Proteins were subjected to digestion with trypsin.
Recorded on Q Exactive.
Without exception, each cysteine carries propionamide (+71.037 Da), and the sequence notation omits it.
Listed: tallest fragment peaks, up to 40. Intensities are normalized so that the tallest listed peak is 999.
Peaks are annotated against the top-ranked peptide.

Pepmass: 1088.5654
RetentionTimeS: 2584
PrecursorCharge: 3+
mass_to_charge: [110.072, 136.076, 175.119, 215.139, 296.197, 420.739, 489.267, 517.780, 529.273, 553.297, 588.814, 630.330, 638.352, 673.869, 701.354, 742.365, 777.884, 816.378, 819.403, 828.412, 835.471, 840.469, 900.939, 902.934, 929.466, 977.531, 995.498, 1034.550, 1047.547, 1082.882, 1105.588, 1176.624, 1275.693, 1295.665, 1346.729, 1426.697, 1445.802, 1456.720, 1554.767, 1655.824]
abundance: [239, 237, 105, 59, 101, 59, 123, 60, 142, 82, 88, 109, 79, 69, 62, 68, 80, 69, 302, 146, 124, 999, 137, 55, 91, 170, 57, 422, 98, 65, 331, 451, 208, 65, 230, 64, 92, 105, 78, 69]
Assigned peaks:
  840.469 y8
  1176.624 y12
  1034.550 y10
  1105.588 y11
  819.403 b15-H2O++
  110.072 immonium H
  136.076 immonium Y
  1346.729 y14
  1275.693 y13
  977.531 y9
  828.412 b15++
  900.939 b16-H2O++
  835.471 b7
  489.267 y9++
  630.330 y6
  175.119 y1
  296.197 b3-H2O
  1047.547 b9
  1445.802 y15
  588.814 y12++
  553.297 y11++
  777.884 b14++
  638.352 y13++
  1554.767 b14
  1655.824 b15
  673.869 y14++
  742.365 b13++
  1082.882 precursor-NH3+++
  1295.665 b11
  1426.697 b12
  517.780 y10++
  420.739 y8++
  215.139 b2
Candidate: LTVYTTRPDTFMGATYVAVAAGHPLAQQGAR
Match confidence: 99%
Mods: none
Chemical formula: C145H227N41O43S
Precursor error: +5.7 ppm
Intensity explained: 91%
Bond coverage: 18 of 30
Neutral mass: 3262.674 Da
Order not shown by the fragments: L1-T2, V3-R7, P8-D9, T10-F11, P24-L25, A26-A30